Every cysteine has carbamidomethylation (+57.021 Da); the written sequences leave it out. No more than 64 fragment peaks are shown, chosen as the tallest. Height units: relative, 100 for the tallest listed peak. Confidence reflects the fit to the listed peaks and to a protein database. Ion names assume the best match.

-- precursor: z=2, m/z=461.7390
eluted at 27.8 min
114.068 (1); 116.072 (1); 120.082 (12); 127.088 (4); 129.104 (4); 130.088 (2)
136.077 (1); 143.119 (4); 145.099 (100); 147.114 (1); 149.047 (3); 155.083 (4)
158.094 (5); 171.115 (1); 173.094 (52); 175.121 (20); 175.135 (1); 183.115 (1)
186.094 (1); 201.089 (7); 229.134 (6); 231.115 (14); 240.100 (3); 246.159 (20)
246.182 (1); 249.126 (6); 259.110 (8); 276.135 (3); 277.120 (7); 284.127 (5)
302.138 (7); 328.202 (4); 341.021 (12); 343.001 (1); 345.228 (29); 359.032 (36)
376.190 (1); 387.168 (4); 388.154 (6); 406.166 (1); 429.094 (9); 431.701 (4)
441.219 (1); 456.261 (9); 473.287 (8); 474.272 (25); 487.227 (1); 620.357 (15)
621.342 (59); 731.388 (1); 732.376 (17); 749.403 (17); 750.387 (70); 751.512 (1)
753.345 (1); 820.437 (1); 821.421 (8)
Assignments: 145.099 is a2, 750.387 is y6, 621.342 is y5, 173.094 is b2, 345.228 is y3, 474.272 is y4, 175.121 is y1, 246.159 is y2, 732.376 is y6-H2O, 120.082 is F immonium, 456.261 is y4-H2O, 259.110 is int. EF-H2O, 821.421 is y7, 277.120 is int. EF, 302.138 is b3, 201.089 is int. AE, 229.134 is y2-NH3, 249.126 is int. EF-CO, 388.154 is int. EFQ(+0.98)-H2O, 158.094 is y1-NH3, 284.127 is b3-H2O, 155.083 is b2-H2O, 143.119 is int. VA-CO, 328.202 is y3-NH3, 376.190 is int. FQ(+0.98)V, 406.166 is int. EFQ(+0.98), 171.115 is int. VA
Match: TAEFQ(+0.98)VAR [0.99]
Mods: deamidation on Q5
Chemical formula: C40H63N11O14
Theoretical neutral mass: 921.4556 Da
Share of listed intensity explained: 76%
Backbone bonds with an ion: 7 of 7
Protein: Phenylalanine--tRNA ligase beta subunit (FARSB, Q9NSD9)
Protein positions: 444-451
Precursor neutral mass: 921.463 Da

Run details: The material is from Homo sapiens. Proteolysis: trypsin. How were the ions fragmented? By HCD.